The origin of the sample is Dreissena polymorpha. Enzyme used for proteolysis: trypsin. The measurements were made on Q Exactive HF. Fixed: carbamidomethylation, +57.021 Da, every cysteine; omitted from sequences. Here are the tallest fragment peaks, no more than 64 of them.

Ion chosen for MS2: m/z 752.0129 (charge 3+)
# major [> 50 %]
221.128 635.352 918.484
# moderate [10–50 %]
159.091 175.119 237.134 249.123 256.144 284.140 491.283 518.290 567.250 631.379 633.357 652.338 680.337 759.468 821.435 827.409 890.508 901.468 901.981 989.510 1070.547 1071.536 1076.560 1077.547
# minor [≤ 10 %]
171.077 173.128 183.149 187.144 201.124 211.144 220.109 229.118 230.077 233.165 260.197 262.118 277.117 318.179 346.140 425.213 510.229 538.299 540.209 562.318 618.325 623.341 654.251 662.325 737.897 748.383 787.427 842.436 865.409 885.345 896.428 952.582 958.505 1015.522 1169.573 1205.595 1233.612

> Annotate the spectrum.
- 175.119: y1
- 425.213: y3
- 538.299: y4
- 635.352: y5
- 318.179: y5++
- 821.435: y6
- 918.484: y7
- 989.510: y8
- 1076.560: y9
- 1205.595: y10
- 249.123: b2
- 510.229: b5
- 618.325: y5-NH3
- 885.345: b8-NH3
- 221.128: a2
- 183.149: internal PL-CO
- 211.144: internal PL
- 230.077: internal DN
- 256.144: internal PW-CO
- 262.118: internal NF
- 277.117: internal FE
- 284.140: internal PW
- 540.209: internal YDNF
- 159.091: Imm-W

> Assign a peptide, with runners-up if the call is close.
TFFGGYDNFESAPWPLYSR
Probability: 99%
Other candidates: none found